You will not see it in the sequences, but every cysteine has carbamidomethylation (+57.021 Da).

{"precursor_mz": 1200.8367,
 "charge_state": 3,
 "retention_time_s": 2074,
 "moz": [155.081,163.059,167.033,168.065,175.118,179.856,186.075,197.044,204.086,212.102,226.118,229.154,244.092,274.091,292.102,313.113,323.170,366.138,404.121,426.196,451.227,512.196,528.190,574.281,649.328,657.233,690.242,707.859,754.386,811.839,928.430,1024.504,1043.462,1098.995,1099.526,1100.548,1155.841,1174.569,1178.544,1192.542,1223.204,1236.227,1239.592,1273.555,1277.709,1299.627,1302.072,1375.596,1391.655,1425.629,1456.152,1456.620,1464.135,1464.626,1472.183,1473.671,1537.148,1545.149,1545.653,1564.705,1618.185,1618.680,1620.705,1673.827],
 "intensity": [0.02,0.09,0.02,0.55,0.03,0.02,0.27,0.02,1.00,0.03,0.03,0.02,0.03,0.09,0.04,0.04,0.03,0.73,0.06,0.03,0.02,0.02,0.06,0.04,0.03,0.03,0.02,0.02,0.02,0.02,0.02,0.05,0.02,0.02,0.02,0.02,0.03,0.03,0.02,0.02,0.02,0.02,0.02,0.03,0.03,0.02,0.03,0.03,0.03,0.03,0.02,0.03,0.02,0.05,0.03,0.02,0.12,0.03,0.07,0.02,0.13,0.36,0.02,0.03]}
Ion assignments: none
Candidate sequences: not identified

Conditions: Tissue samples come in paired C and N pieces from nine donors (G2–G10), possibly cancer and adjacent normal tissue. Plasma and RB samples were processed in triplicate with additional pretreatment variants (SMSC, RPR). Enzyme used for proteolysis: trypsin. Frag. method: HCD.